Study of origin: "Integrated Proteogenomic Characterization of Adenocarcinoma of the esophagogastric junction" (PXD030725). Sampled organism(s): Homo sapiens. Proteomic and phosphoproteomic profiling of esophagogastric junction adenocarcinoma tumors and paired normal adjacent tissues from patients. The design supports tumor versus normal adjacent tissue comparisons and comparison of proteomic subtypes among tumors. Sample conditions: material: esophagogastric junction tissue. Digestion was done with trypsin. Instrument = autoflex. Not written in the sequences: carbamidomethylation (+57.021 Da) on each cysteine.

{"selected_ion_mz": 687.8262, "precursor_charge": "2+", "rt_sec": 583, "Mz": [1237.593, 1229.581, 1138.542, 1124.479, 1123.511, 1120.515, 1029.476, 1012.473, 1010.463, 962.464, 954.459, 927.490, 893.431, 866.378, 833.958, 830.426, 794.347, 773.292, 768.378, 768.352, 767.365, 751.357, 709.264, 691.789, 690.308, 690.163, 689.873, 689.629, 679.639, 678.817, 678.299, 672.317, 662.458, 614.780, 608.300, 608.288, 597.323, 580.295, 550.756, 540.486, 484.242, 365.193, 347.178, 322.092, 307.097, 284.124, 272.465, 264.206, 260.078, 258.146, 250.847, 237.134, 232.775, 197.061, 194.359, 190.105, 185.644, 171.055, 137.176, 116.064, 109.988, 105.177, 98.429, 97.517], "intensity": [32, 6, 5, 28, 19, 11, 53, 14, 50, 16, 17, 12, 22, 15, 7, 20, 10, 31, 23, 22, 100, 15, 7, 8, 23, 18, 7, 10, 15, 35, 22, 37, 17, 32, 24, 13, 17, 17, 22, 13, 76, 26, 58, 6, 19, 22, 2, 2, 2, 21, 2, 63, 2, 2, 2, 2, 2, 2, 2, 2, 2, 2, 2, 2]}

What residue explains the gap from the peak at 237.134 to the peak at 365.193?
Subtraction gives 128.059, which matches the residue mass of glutamine (Q) (128.059).

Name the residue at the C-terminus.
K = lysine.

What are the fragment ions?
  484.242 y4+
  767.365 y7+
  1010.463 y9+
  1138.542 y10+
  1237.593 y11+
  237.134 b2+
  365.193 b3+
  608.288 b5+
  614.780 b11++
  258.146 y2-H2O+
  1120.515 y10-H2O+
  347.178 b3-H2O+
  580.295 a5+
  678.817 precursor-H2O++
  284.124 internal PAD

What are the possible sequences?
HVQGWPADHAEK
Probability correct: 0.99